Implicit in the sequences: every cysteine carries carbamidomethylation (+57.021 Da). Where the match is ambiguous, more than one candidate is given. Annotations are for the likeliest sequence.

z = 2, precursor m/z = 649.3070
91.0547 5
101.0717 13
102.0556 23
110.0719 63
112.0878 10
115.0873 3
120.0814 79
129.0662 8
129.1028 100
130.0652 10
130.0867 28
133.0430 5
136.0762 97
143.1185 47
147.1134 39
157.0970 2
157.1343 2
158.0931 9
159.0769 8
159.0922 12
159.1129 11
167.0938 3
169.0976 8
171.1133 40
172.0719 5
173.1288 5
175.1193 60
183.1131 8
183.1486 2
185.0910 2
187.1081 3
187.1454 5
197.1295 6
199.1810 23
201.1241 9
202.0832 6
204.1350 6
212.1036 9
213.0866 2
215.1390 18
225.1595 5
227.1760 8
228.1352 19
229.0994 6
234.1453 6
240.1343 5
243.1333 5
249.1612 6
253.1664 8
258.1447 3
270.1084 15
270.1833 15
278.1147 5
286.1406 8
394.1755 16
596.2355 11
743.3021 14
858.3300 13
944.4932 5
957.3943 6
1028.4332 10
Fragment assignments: 147.1134: y(1) +K, 234.1453: y(2) +S, 394.1755: y(3) +C, 596.2355: y(5) +SD, 743.3021: y(6) +F, 858.3300: y(7) +D, 957.3943: y(8) +V, 1028.4332: y(9) +A, 171.1133: b(2) +IG, 270.1833: b(3) +V, 129.1028: y(1)-H2O, 130.0867: y(1)-NH3, 143.1185: a(2), 228.1352: int. GVA, 286.1406: int. AVD, 120.0814: F immonium, 133.0430: C(cam) immonium
Peptide candidates:
#1 IGVAVDFSDCSK (confident, 99%)
Mods: only the fixed ones | Elemental formula: C55H88N14O20S | Monoisotopic mass: 1296.6020 Da | Error: -2.0 ppm | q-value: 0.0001 | Precursor neutral mass: 1296.599 Da

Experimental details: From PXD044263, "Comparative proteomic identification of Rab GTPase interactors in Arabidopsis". The sample was obtained from Arabidopsis thaliana. Sample details: strain: Col-0; material: roots; treatment: naphthyl acetic acid; dose: 5 µM; time: 3 days after treatment (17 days growth); medium: 0.3x Murashige and Skoog, 1% sucrose, liquid; extract: anti-GFP co-immunoprecipitation of crosslinked microsomes. The proteins were cleaved with trypsin. These spectra were measured on Q Exactive.